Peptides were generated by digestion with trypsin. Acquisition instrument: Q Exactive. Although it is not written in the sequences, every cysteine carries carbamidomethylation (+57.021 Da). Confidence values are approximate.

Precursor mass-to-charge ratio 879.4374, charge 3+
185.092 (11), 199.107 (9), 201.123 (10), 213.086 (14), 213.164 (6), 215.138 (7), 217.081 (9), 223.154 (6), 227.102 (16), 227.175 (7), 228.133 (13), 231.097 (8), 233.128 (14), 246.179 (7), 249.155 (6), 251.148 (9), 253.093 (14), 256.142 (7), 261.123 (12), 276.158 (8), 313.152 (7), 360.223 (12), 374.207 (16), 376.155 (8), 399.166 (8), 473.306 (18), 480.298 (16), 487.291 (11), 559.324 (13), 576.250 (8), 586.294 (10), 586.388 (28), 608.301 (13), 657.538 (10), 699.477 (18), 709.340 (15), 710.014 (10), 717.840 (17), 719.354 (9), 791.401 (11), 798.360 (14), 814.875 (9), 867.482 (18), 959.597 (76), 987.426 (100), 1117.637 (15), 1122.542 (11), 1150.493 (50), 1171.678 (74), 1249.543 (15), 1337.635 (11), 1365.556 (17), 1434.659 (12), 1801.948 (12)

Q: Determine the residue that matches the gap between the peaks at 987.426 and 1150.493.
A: Spacing 163.067 -> tyrosine (Y), residue mass 163.063.

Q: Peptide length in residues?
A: Peptide length = 22 residues.

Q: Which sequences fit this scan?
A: NITHGWYDYVDTPDPYIILNVK
Estimated probability: 99%
Lower-ranked matches: none in contention

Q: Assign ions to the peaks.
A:
* 185.092 = int(PD-CO)
* 199.107 = int(TP)
* 213.086 = int(PD)
* 215.138 = int(IT)
* 217.081 = int(DT)
* 227.175 = int(II)
* 228.133 = b2
* 233.128 = int(PY-CO)
* 246.179 = y2
* 261.123 = int(PY)
* 360.223 = y3
* 374.207 = int(PYI)
* 473.306 = y4
* 480.298 = y8(2+)
* 487.291 = int(PYII)
* 586.388 = y5
* 699.477 = y6
* 709.340 = b6
* 959.597 = y8
* 987.426 = b8
* 1150.493 = b9
* 1171.678 = y10
* 1249.543 = b10